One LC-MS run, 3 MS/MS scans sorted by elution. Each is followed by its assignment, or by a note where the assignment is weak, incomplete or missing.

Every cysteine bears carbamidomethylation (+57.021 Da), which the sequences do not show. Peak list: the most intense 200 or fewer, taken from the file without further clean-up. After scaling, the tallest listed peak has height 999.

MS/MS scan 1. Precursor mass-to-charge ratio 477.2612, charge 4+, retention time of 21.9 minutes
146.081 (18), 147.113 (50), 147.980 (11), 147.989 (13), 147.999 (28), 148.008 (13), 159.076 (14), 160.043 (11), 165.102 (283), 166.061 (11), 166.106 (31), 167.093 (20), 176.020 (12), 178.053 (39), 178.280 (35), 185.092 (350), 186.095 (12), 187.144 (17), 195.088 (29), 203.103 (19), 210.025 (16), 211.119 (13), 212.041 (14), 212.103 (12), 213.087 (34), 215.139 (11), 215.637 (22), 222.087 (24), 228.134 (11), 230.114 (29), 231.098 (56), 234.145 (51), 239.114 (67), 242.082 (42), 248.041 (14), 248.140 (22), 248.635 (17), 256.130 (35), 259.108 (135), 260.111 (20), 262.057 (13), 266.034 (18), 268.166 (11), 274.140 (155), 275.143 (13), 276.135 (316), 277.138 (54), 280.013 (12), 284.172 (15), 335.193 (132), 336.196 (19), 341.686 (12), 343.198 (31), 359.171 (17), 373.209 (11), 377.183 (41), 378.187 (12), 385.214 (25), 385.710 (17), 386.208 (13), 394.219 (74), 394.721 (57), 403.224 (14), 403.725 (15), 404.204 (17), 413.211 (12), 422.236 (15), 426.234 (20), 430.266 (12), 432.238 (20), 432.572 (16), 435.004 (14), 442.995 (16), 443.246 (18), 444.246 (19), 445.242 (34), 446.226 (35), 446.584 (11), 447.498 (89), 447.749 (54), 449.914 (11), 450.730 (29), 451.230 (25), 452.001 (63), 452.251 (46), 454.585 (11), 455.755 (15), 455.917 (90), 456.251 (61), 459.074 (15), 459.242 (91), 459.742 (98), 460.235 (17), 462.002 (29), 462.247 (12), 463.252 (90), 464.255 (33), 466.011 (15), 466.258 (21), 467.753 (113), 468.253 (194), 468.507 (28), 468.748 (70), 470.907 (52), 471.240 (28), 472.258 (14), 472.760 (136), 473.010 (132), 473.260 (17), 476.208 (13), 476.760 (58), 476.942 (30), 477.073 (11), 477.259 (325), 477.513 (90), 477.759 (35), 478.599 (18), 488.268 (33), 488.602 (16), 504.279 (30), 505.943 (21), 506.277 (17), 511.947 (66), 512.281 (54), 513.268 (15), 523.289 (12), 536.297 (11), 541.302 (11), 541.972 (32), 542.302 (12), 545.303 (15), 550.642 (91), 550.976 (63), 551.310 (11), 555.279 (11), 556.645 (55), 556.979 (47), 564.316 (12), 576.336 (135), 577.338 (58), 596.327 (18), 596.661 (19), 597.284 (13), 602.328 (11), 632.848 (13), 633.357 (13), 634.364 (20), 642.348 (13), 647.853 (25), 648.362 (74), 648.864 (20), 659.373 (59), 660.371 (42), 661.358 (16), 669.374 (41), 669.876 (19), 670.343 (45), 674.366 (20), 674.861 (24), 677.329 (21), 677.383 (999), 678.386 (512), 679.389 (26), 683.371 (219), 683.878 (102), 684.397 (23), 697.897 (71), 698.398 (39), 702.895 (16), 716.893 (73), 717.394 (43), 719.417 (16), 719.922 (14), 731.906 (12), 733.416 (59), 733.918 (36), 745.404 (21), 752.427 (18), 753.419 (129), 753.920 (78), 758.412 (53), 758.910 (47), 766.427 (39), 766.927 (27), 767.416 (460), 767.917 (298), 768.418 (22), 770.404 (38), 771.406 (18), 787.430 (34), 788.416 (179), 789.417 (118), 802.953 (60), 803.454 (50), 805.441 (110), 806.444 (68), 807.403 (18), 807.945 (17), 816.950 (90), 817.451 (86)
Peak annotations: 203.103 [y2 +TT[Dehydrated]] | 274.140 [y3 +A] | 373.209 [y4 +V] | 444.246 [y5 +A] | 541.302 [y6 +P] | 556.645 [y16+++] | 452.001 [y17++++ +H] | 239.114 [b2 +TH] | 248.635 [b4++ +TR] | 341.686 [b6++ +VS] | 647.853 [b11++] | 432.238 [b11+++] | 683.371 [b12++ +A] | 455.917 [b12+++] | 488.268 [b13+++ +P] | 767.416 [b14++ +A] | 511.947 [b14+++] | 816.950 [b15++ +V] | 602.328 [b17+++ +AT] | 185.092 [y2-H2O] | 256.130 [y3-H2O] | 426.234 [y5-H2O] | 523.289 [y6-H2O] | 674.366 [b12-H2O++] | 674.861 [b12-NH3++] | 758.412 [b14-H2O++] | 807.945 [b15-H2O++] | 211.119 [a2] | 472.760 [parent-H2O++++] | 473.010 [parent-NH3++++] | 477.259 [parent++++] | 268.166 [internal-PAV] | 343.198 [internal-AVAT] | 186.095 [y2-H2O isotope] | 275.143 [y3 isotope] | 432.572 [b11+++ isotope] | 452.251 [y17++++ isotope] | 456.251 [b12+++ isotope] | 473.260 [parent-NH3++++ isotope] | 477.513 [parent++++ isotope] | 477.759 [parent++++ 2nd isotope] | 488.602 [b13+++ isotope] | 512.281 [b14+++ isotope] | 556.979 [y16+++ isotope] | 683.878 [b12++ isotope] | 758.910 [b14-H2O++ isotope] | 767.917 [b14++ isotope] | 768.418 [b14++ 2nd isotope] | 817.451 [b15++ isotope]
Rank 1: THTRVSVQRTQAPAVATT[Dehydrated] (about even, 45%); alternatively THTRVSVQRTQAPAVAT[Dehydrated]T (about even, 45%)
Too few site-determining ions to place the modification firmly.

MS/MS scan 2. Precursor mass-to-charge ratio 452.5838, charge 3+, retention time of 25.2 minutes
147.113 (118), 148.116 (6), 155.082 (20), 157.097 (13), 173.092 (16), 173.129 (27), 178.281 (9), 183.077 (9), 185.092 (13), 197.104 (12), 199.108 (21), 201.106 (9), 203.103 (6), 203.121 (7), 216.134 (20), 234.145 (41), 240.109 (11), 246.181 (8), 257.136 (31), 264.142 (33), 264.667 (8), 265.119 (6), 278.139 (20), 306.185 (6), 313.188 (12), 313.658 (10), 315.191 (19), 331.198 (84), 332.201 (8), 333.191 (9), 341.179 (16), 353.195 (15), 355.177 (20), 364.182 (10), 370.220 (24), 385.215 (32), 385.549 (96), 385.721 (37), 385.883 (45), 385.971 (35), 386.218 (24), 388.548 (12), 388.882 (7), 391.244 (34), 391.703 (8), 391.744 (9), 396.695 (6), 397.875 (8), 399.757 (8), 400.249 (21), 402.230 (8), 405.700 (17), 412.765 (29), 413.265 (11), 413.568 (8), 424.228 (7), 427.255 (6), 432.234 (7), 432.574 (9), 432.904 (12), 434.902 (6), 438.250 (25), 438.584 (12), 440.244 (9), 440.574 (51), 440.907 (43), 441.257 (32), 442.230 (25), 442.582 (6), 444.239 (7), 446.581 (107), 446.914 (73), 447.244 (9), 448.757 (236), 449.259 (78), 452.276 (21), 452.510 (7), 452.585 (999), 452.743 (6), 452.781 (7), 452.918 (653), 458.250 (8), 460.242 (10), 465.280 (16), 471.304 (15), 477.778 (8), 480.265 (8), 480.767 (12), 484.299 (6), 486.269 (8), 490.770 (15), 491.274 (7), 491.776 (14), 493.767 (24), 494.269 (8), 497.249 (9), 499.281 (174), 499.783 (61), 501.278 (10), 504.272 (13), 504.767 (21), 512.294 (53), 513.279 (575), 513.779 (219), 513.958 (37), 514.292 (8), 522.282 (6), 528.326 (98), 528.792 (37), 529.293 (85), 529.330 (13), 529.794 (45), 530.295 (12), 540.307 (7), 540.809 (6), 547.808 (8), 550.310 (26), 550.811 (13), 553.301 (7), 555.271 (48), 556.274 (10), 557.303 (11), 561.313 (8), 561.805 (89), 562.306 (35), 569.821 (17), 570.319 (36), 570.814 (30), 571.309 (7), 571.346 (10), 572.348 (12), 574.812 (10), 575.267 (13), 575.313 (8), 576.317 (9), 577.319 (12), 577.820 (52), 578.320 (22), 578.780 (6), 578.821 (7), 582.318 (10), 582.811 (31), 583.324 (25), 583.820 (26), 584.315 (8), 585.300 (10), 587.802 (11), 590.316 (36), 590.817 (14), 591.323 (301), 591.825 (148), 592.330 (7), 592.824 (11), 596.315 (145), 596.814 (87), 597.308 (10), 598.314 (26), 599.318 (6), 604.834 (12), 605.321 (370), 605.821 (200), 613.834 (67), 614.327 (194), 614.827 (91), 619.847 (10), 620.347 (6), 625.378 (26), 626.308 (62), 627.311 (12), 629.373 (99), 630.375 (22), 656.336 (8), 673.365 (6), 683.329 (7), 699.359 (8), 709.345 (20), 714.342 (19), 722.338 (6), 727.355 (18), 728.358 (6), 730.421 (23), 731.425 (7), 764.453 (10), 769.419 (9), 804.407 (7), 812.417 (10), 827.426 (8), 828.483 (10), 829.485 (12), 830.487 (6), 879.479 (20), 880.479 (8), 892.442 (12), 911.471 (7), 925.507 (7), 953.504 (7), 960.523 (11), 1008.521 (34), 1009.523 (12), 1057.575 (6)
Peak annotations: 147.113 [y1 +K] | 234.145 [y2 +S] | 331.198 [y3 +P] | 460.242 [y4 +E] | 575.267 [y5 +D] | 458.250 [y8++ +ALR] | 493.767 [y9++ +A] | 550.310 [y10++ +L] | 257.136 [b2 +[Carbamyl]-GR] | 370.220 [b3 +L] | 441.257 [b4 +A] | 512.294 [b5 +A] | 625.378 [b6 +L] | 391.244 [b7++ +R] | 448.757 [b8++ +D] | 513.279 [b9++ +E] | 561.805 [b10++ +P] | 605.321 [b11++ +S] | 216.134 [y2-H2O] | 313.188 [y3-H2O] | 157.097 [y3-H2O++] | 442.230 [y4-H2O] | 714.342 [y6-NH3] | 827.426 [y7-NH3] | 619.847 [y11-NH3++] | 240.109 [b2-NH3] | 353.195 [b3-NH3] | 424.228 [b4-NH3] | 764.453 [b7-NH3] | 879.479 [b8-NH3] | 440.244 [b8-NH3++] | 1008.521 [b9-NH3] | 504.272 [b9-H2O++] | 504.767 [b9-NH3++] | 596.315 [b11-H2O++] | 413.265 [a4] | 484.299 [a5] | 446.581 [parent-H2O+++] | 452.585 [parent+++] | 185.092 [internal-PS] | 148.116 [y1 isotope] | 332.201 [y3 isotope] | 391.744 [b7++ isotope] | 446.914 [parent-H2O+++ isotope] | 447.244 [parent-H2O+++ 2nd isotope] | 449.259 [b8++ isotope] | 452.918 [parent+++ isotope] | 494.269 [y9++ isotope] | 513.779 [b9++ isotope] | 550.811 [y10++ isotope] | 562.306 [b10++ isotope] | 596.814 [b11-H2O++ isotope] | 605.821 [b11++ isotope] | 620.347 [y11-NH3++ isotope] | 880.479 [b8-NH3 isotope] | 1009.523 [b9-NH3 isotope]
Rank 1: [Carbamyl]-GRLAALRDEPSK (about even, 50%)

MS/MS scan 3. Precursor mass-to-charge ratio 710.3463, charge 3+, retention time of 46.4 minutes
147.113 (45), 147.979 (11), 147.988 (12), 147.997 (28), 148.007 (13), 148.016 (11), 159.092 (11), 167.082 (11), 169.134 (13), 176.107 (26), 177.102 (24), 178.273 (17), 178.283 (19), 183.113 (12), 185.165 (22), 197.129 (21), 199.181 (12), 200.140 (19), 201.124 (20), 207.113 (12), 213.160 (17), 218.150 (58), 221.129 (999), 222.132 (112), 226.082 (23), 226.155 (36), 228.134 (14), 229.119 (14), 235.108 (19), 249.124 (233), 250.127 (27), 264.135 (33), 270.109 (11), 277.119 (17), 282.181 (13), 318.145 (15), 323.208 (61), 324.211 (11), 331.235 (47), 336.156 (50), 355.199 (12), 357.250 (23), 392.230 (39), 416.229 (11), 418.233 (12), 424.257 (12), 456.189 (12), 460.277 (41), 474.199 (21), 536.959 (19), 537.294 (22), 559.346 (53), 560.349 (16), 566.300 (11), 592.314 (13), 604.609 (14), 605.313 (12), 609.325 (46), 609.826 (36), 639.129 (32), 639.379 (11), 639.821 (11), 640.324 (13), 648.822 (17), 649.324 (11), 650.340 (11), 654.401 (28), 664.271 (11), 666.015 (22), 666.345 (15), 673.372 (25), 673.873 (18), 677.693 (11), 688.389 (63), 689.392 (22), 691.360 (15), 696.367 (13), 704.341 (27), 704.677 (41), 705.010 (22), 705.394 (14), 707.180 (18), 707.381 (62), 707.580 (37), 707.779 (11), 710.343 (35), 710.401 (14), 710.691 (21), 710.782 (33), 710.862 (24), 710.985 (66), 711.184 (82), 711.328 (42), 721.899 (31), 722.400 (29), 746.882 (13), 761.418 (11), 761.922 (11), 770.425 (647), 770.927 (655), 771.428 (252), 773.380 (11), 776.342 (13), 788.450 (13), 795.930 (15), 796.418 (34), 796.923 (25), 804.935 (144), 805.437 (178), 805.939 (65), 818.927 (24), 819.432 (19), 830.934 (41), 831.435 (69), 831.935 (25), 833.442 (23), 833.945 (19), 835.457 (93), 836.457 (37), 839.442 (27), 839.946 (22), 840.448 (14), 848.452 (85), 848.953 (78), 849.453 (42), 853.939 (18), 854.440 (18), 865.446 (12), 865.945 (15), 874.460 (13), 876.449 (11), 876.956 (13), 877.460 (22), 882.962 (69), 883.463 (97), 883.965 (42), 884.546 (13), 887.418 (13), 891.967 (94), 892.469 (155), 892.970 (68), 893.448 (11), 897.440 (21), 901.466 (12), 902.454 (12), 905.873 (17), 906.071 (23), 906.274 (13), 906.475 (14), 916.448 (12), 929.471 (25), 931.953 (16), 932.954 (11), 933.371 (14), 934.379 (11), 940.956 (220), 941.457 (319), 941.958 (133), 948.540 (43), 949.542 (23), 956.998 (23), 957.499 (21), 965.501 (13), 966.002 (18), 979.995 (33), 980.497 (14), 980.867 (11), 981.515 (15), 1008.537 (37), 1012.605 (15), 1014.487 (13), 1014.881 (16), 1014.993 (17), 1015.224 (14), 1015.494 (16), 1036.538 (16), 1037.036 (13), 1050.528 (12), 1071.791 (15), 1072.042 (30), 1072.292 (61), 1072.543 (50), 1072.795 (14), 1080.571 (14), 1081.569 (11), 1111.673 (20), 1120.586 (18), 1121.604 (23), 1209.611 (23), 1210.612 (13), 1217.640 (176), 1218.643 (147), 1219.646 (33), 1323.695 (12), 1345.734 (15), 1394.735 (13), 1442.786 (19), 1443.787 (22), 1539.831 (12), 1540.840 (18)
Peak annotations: 147.113 [y1 +K] | 218.150 [y2 +A] | 331.235 [y3 +L] | 460.277 [y4 +E] | 559.346 [y5 +V] | 688.389 [y6 +E] | 835.457 [y7 +F] | 418.233 [y7++] | 948.540 [y8 +I] | 1120.586 [y10 +GD] | 1217.640 [y11 +P] | 609.325 [y11++] | 1345.734 [y12 +K] | 673.372 [y12++] | 1442.786 [y13 +P] | 721.899 [y13++] | 1539.831 [y14 +P] | 770.425 [y14++] | 897.440 [y16++ +SS[Phospho]] | 940.956 [y17++ +S] | 1014.487 [y18++ +F] | 249.124 [b2 +TF] | 336.156 [b3 +S] | 200.140 [y2-H2O] | 201.124 [y2-NH3] | 761.418 [y14-H2O++] | 804.935 [y15-H3PO4++] | 848.452 [y16-H3PO4++] | 891.967 [y17-H3PO4++] | 931.953 [y17-H2O++] | 965.501 [y18-H3PO4++] | 318.145 [b3-H2O] | 221.129 [a2] | 677.693 [parent-H3PO4+++] | 704.341 [parent-H2O+++] | 704.677 [parent-NH3+++] | 710.343 [parent+++] | 207.113 [internal-FS-CO] | 226.155 [internal-PK] | 229.119 [internal-DI] | 235.108 [internal-FS] | 270.109 [internal-PGD] | 277.119 [internal-FE] | 323.208 [internal-PPK] | 592.314 [internal-PPKPGD] | 222.132 [a2 isotope] | 250.127 [b2 isotope] | 324.211 [internal-PPK isotope] | 560.349 [y5 isotope] | 609.826 [y11++ isotope] | 673.873 [y12++ isotope] | 689.392 [y6 isotope] | 705.010 [parent-NH3+++ isotope] | 722.400 [y13++ isotope] | 761.922 [y14-H2O++ isotope] | 770.927 [y14++ isotope] | 771.428 [y14++ 2nd isotope] | 805.437 [y15-H3PO4++ isotope] | 805.939 [y15-H3PO4++ 2nd isotope] | 836.457 [y7 isotope] | 848.953 [y16-H3PO4++ isotope] | 849.453 [y16-H3PO4++ 2nd isotope] | 892.469 [y17-H3PO4++ isotope] | 892.970 [y17-H3PO4++ 2nd isotope] | 941.457 [y17++ isotope] | 941.958 [y17++ 2nd isotope] | 949.542 [y8 isotope] | 966.002 [y18-H3PO4++ isotope] | 1014.993 [y18++ isotope] | 1015.494 [y18++ 2nd isotope] | 1218.643 [y11 isotope] | 1219.646 [y11 2nd isotope] | 1443.787 [y13 isotope] | 1540.840 [y14 isotope]
Rank 1: TFSSS[Phospho]PPKPGDIFEVELAK (almost certain, 98%)
Chemical formula: C94H146N21O33P
Explained intensity: 70%
Source protein: Tyrosine-protein phosphatase non-receptor type 13 (PTPN13, Q12923)

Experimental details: Species listed for the study: Homo sapiens and Mus musculus. The study asks how the dioxygenase JMJD5 acts on its targets and identifies arginine hydroxylation of ISY1, which then inhibits PRMT6. These runs analyse ISY1 in the presence of wild-type or catalytically dead JMJD5, in triplicate, presumably to detect the JMJD5-dependent hydroxylation. The sample: genotype: JMJD5 wild type. Cleaved with trypsin. The instrument was Orbitrap Fusion Lumos, and the fragmentation method was HCD.